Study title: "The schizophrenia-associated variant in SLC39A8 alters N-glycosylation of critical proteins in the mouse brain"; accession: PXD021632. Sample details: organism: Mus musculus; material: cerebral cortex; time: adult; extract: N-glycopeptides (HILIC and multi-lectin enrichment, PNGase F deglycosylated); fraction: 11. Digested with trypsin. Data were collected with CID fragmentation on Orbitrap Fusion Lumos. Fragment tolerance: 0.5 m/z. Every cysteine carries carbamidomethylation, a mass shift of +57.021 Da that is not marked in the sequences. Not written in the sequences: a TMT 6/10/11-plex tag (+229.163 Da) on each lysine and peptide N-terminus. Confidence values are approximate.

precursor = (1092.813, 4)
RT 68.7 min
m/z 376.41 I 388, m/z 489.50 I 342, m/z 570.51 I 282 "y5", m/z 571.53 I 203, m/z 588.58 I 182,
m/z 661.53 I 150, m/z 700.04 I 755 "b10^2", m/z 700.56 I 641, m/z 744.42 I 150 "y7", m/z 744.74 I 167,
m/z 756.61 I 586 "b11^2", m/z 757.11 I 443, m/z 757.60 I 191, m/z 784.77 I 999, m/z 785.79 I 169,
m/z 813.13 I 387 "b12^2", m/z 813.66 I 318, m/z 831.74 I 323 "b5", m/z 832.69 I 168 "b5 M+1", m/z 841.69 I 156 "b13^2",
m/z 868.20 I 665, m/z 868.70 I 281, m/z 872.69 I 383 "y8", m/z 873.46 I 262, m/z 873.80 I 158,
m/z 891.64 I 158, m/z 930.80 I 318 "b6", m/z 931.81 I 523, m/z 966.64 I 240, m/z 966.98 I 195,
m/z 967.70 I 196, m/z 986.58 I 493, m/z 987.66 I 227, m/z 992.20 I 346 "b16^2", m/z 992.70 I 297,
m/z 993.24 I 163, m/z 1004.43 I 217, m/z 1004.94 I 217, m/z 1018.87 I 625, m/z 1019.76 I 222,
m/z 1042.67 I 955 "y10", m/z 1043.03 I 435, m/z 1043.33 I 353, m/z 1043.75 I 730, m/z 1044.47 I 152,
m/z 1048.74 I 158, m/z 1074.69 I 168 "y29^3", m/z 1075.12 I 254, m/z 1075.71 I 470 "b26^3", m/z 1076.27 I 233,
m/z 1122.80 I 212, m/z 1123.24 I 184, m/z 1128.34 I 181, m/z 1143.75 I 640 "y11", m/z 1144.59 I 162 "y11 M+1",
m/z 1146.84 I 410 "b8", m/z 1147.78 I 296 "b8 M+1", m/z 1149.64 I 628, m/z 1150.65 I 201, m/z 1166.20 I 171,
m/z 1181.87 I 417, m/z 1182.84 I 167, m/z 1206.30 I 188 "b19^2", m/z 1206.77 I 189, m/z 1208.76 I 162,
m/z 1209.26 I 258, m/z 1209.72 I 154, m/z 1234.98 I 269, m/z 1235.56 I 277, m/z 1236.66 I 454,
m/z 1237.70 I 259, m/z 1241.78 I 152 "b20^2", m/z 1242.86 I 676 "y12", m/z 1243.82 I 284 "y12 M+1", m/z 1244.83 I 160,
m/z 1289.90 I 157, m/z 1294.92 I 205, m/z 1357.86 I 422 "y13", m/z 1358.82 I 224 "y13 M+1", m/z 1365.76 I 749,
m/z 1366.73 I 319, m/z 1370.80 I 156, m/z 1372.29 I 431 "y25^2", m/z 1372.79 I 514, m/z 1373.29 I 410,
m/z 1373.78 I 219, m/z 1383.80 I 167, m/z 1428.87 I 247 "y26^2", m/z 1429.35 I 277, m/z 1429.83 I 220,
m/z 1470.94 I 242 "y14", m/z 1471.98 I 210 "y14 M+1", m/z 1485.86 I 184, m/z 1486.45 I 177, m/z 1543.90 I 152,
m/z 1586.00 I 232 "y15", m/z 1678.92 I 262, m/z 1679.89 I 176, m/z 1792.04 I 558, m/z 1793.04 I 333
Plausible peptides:
1. DIIFLVTDHDLLGTEAWLEAYHDIN[Deamidated]VTGIQSSPLQGR as its M+1 isotope	fair
2. DIIFLVTDHDLLGTEAWLEAYHDINVTGIQ[Deamidated]SSPLQGR as its M+1 isotope	speculative
Precursor neutral mass: 4367.223 Da (M+1 peak)